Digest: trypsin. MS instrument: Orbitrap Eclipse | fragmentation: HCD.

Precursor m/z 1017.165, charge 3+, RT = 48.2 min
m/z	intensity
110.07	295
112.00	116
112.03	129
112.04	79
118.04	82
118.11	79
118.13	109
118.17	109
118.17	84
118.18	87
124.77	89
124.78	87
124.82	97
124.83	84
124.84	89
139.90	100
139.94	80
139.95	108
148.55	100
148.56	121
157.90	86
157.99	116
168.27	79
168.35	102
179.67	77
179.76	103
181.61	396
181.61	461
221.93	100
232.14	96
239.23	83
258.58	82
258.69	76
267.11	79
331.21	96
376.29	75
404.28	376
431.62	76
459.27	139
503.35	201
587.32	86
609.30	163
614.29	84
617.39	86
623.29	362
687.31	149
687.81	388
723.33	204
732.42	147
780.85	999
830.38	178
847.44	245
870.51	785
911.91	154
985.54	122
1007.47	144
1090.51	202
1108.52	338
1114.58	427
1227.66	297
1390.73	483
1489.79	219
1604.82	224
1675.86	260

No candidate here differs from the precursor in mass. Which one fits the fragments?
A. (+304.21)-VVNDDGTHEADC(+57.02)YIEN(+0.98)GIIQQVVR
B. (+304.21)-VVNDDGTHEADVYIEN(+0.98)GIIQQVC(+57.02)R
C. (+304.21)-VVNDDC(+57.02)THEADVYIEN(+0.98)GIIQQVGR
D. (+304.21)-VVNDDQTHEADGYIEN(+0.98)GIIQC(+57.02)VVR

C, i.e. (+304.21)-VVNDDC(+57.02)THEADVYIEN(+0.98)GIIQQVGR. For the b and y ions, the match counts are 5 for A, 6 for B, 25 for C and 5 for D.

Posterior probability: 99%
Peak identities:
y2 232.14
y3 331.21
y4 459.27
y5 587.32
y8 870.51
y9 985.54
y10 1114.58
y11 1227.66
y12 1390.73
y13 1489.79
y14 1604.82
y15 1675.86
b1 404.28
b2 503.35
b3 617.39
b4 732.42
b5 847.44
b6 1007.47
b7 1108.52
b8(2+) 623.29
b9(2+) 687.81
b10(2+) 723.33
b11(2+) 780.85
b12(2+) 830.38
b13(2+) 911.91
b8-H2O(2+) 614.29
a1 376.29
internal HE 267.11
imm. H 110.07